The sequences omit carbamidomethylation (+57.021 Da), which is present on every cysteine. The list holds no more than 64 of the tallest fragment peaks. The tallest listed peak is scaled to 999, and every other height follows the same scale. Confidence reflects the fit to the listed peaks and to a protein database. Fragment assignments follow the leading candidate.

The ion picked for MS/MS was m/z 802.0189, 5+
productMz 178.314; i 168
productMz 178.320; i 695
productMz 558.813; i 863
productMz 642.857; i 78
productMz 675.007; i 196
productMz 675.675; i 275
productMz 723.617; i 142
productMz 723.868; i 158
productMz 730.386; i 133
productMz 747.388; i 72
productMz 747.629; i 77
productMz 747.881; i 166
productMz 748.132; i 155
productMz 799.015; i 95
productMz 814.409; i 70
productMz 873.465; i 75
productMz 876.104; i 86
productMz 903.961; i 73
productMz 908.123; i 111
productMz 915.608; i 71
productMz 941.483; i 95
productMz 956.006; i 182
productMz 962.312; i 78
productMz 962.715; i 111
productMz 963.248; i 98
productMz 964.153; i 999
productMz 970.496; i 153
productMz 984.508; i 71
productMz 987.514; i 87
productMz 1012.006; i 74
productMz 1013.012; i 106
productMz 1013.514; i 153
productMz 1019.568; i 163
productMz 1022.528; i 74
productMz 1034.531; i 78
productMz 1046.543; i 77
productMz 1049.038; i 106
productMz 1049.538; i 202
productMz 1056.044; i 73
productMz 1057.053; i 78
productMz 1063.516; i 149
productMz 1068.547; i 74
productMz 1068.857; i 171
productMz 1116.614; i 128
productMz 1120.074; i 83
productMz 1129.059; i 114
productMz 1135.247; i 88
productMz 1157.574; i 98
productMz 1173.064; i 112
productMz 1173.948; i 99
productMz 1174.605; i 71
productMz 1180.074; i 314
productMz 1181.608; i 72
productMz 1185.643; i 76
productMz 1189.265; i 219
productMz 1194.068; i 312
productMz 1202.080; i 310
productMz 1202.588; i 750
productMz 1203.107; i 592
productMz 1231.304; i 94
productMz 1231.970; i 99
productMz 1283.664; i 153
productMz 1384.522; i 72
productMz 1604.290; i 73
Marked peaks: 558.813 is y10 2+, 642.857 is y12 2+, 730.386 is c14 2+, 873.465 is c9, 876.104 is c24 3+, 908.123 is b25 3+, 941.483 is z25 3+, 956.006 is c18 2+, 964.153 is b27 3+, 1013.012 is y18-NH3 2+, 1013.514 is z18 2+, 1019.568 is y9, 1034.531 is c29 3+, 1049.038 is z19 2+, 1049.538 is z19 2+ 13C, 1056.044 is c20 2+, 1057.053 is y19 2+, 1116.614 is y10, 1120.074 is c21 2+, 1185.643 is c12, 1189.265 is c33 3+, 1203.107 is b23-H2O 2+, 1283.664 is c36 3+
Interpretation: LDADGGLTLALQHHEPPKAEQSNWLPAPPGPFYAVLR (very likely, 90%)
Modifications: none; Formula: C184H277N49O52; Mass error: +1.1 ppm; Bonds covered: 14 of 36; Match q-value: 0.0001; Neutral mass: 4005.058 Da

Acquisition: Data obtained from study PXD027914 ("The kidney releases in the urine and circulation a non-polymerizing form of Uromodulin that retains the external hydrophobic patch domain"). Sample conditions: organism: Homo sapiens; method: Orbitrap Fusion Lumos, trypsin digest, EThcD. Proteins were proteolysed with trypsin. MS/MS fragmentation: EThcD.